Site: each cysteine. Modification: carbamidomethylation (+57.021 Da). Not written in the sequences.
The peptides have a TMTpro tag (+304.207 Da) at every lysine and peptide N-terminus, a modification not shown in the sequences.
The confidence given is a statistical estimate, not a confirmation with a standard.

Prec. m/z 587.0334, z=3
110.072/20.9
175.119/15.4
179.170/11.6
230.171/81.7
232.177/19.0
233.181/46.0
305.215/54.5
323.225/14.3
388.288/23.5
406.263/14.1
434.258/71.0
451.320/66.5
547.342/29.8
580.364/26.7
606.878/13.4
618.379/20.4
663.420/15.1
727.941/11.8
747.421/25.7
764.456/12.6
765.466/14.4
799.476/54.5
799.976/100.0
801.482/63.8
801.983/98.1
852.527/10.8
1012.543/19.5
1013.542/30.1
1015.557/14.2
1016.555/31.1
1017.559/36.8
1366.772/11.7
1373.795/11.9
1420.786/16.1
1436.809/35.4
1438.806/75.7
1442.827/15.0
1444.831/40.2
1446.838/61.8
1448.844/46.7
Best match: EIAEKEK
Confidence: 0.95
PTMs: only the fixed ones
Share of listed intensity explained: 24%
Protein match: Radixin (RDX, P35241)
Organism: Homo sapiens
Precursor neutral mass: 1758.078 Da
Order taken from the database: none
Interpreted peaks: 305.215 tag ion, 406.263 a1, 434.258 b1, 451.320 y1, 547.342 b2, 580.364 y2, 606.878 y5^2, 618.379 b3, 663.420 y6^2, 747.421 b4

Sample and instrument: Recorded for this sample: organism: Homo sapiens; influenza A virus; strain: A549; material: cells; fraction: F14. For digestion, trypsin was used. Fragmentation used: HCD.